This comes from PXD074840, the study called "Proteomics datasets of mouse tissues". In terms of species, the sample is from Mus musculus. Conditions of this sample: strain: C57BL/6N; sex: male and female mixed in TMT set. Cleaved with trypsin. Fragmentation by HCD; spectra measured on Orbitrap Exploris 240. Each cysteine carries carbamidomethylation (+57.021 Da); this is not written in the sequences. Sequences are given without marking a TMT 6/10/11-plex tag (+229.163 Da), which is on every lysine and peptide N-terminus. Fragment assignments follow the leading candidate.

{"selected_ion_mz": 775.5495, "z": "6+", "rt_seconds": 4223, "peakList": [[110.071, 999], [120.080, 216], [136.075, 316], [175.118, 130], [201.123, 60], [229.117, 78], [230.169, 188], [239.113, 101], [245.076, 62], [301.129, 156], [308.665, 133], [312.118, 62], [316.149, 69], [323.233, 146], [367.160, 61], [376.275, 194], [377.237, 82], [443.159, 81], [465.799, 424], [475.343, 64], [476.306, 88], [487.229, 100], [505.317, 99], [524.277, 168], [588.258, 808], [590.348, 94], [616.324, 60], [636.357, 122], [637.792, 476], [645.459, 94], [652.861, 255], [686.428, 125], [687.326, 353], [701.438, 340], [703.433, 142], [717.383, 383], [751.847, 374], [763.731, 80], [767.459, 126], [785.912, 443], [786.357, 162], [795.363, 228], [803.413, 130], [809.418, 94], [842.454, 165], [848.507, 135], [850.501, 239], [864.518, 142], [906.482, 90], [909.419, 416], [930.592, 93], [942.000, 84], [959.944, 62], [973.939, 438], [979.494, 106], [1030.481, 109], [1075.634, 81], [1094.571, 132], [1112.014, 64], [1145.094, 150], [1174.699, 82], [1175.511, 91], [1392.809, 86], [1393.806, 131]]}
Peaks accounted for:
Imm-H 110.071
Imm-F 120.080
Imm-Y 136.075
y(1) 175.118
int SL 201.123
int VE 229.117
whole tag 230.169
int HT 239.113
int DE 245.076
int YH 301.129
b(3)++ 308.665
int VES 316.149
y(3)++ 323.233
y(6)++ 465.799
b(6)++ 487.229
y(11)+++ 524.277
b(8)++ 588.258
b(3) 616.324
b(9)++ 637.792
y(3) 645.459
y(9)++ 652.861
b(10)++ 687.326
y(10)++ 717.383
b(11)++ 751.847
y(18)+++ 763.731
y(11)++ 785.912
b(12)-H2O++ 786.357
b(12)++ 795.363
y(19)+++ 809.418
y(12)++ 842.454
y(13)++ 906.482
b(14)++ 909.419
y(6) 930.592
y(14)++ 942.000
b(15)++ 973.939
b(16)++ 1030.481
y(17)++ 1094.571
b(17)++ 1112.014
y(18)++ 1145.094
b(8) 1175.511
Putative peptide: RDDNNESDVVESLDEIYHTGTFAQIHEMQDLGDKLR, 99%
Formula: C192[13C]8H313N53[15N]2O70S | Share of listed intensity explained: 76% | From protein: Lon protease homolog, mitochondrial (Lonp1, Q8CGK3) | Protein's organism: Mus musculus | Order not fixed by the main ion series: R1-D3, N4-E6, S7-D8, L13-D14, G20-F22, M28-D30, L31-D33, K34-L35
Probable second peptide in the scan: FVNLFPEVK [z=2] - y(1) 376.275, y(2) 475.343, b(2) 476.306, b(3) 590.348, y(4) 701.438, b(4) 703.433, y(5) 848.507, b(5) 850.501, y(7) 1075.634, y(8) 1174.699